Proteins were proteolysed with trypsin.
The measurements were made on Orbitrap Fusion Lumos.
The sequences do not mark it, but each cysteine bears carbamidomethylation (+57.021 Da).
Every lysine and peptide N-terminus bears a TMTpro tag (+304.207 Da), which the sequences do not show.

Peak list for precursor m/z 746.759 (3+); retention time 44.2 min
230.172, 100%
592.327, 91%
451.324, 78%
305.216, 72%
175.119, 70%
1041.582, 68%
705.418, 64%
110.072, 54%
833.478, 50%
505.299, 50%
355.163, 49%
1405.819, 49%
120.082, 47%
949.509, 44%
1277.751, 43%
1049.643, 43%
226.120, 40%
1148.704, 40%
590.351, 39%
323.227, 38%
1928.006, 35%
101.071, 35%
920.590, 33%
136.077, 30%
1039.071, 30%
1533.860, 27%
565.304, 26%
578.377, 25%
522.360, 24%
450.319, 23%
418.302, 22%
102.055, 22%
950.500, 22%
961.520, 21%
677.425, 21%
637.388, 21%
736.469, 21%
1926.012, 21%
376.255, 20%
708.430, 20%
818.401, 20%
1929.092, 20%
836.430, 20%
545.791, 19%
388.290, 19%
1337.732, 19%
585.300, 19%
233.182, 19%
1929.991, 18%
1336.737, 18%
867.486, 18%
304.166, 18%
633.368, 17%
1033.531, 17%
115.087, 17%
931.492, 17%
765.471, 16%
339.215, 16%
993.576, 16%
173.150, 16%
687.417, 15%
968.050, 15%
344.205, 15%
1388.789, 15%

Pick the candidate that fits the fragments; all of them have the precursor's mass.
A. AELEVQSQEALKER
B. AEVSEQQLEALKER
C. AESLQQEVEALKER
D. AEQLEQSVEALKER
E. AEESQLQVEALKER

Option C. Per candidate, the matched b and y ions number 9 for A, 9 for B, 17 for C, 10 for D and 10 for E.

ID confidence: 0.99
Marked peaks: y1 = 175.119; y2 = 304.166; y3 = 736.469; y5 = 920.590; y6 = 1049.643; y7 = 1148.704; y8 = 1277.751; y9 = 1405.819; y10 = 1533.860; y12^2 = 867.486; b1 = 376.255; b2 = 505.299; b3 = 592.327; b4 = 705.418; b5 = 833.478; b6 = 961.520; b12^2 = 968.050; y9-NH3 = 1388.789; b4-H2O = 687.417; a4 = 677.425; immonium Q = 101.071; immonium E = 102.055; whole tag = 305.216